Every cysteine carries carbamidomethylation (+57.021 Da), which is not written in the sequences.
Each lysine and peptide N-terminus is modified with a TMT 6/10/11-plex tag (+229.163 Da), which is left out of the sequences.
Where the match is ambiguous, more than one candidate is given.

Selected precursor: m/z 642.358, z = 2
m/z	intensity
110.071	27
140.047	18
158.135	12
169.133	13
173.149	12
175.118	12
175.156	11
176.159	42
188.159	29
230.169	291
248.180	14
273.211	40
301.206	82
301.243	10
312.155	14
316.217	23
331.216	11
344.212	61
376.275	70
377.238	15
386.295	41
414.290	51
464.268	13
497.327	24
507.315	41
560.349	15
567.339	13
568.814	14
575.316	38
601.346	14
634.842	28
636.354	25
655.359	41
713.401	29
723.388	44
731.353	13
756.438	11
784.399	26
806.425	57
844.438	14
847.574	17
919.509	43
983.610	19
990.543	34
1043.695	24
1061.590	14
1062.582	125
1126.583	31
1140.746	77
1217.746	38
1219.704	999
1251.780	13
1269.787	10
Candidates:
* ALM(ox)SEMK: good, 90%
PTMs: oxidation on M3
Theoretical neutral mass: 1282.7031 Da
Intensity explained: 30%
Observed mass: 1282.701 Da
Order taken from the database: none
Fragment matches:
110.071	27	n/a
140.047	18	n/a
158.135	12	n/a
169.133	13	n/a
173.149	12	n/a
175.118	12	n/a
175.156	11	n/a
176.159	42	n/a
188.159	29	n/a
230.169	291	tag ion
248.180	14	n/a
273.211	40	a1
301.206	82	b1
301.243	10	n/a
312.155	14	n/a
316.217	23	n/a
331.216	11	n/a
344.212	61	n/a
376.275	70	y1
377.238	15	n/a
386.295	41	a2
414.290	51	b2
464.268	13	n/a
497.327	24	b3-CH4SO
507.315	41	y2
560.349	15	n/a
567.339	13	n/a
568.814	14	n/a
575.316	38	n/a
601.346	14	n/a
634.842	28	n/a
636.354	25	y3
655.359	41	n/a
713.401	29	b5-CH4SO
723.388	44	y4
731.353	13	n/a
756.438	11	n/a
784.399	26	n/a
806.425	57	y5-CH4SO
844.438	14	b6-CH4SO
847.574	17	n/a
919.509	43	y6-CH4SO
983.610	19	n/a
990.543	34	n/a
1043.695	24	n/a
1061.590	14	n/a
1062.582	125	n/a
1126.583	31	n/a
1140.746	77	n/a
1217.746	38	n/a
1219.704	999	n/a
1251.780	13	n/a
1269.787	10	n/a

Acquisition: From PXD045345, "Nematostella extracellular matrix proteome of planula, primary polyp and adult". In terms of species, the sample is from Nematostella vectensis. Experimental condition: material: decellularized mesoglea (extracellular matrix). The proteins had been digested by trypsin. MS/MS acquired on Q Exactive.